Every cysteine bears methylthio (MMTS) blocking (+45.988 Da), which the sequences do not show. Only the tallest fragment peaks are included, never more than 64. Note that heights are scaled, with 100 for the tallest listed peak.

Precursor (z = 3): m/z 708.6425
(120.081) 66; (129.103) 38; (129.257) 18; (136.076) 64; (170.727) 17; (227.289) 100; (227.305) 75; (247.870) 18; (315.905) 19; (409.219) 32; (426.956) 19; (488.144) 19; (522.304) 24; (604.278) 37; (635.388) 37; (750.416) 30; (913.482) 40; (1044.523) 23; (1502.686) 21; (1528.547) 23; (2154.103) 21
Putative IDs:
1) QDMQSDNFNMYDLIAYR [90%]
Modifications: none; Elemental formula: C91H134N24O31S2; Theoretical neutral mass: 2122.9088 Da; Precursor mass error: -1.5 ppm; Matched intensity: 43%; Bonds covered: 6 of 16; Precursor neutral mass: 2122.906 Da
Annotation: 120.081 = Imm-F, 136.076 = Imm-Y, 913.482 = y7+, 635.388 = y5+, 409.219 = y3+, 750.416 = y6+, 522.304 = y4+, 1044.523 = y8+

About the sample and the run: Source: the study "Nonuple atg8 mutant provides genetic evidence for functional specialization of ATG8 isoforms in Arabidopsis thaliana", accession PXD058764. This sample is of Arabidopsis thaliana origin. Conditions of this sample: strain: Col-0; material: seedlings, 7-day-old; extract: streptavidin pull-down of biotinylated proteins, on-bead trypsin digest. Proteins were cut into peptides with trypsin. Tandem mass spectra were obtained on Orbitrap Exploris 480 by means of HCD fragmentation.